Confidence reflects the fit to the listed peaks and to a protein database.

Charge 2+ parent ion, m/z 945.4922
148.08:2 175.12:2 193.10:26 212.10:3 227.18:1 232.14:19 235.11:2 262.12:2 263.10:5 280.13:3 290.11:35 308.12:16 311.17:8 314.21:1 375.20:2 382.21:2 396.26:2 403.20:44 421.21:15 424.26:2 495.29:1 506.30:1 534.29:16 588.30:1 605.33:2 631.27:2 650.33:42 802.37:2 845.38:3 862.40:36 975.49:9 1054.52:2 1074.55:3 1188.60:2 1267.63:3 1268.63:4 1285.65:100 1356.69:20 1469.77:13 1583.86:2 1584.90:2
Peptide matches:
1. [Carbamidomethyl]-YSILAPNVIPDGFVDGR: more likely than not
Precursor neutral mass: 1888.970 Da
Fragment ions: 175.12 y1, 232.14 y2, 650.33 y6, 862.40 y8, 975.49 y9, 1074.55 y10, 1188.60 y11, 1285.65 y12, 1356.69 y13, 1469.77 y14, 308.12 b2, 421.21 b3, 534.29 b4, 605.33 b5, 845.38 y8-NH3, 1268.63 y12-NH3, 290.11 b2-H2O, 403.20 b3-H2O, 193.10 a1, 280.13 a2, 506.30 a4, 212.10 internal PN, 227.18 internal IL, 311.17 internal PNV, 314.21 internal SIL, 382.21 internal APNV, 424.26 internal PNVI, 631.27 internal PDGFVD

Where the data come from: The material is from Schistosoma mansoni. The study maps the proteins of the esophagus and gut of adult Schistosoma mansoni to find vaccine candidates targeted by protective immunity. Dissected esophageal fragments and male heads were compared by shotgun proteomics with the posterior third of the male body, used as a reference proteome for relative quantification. Experimental condition: material: esophageal fragment; time: adult, 45 days after mouse infection. Digestion of the proteins employed trypsin.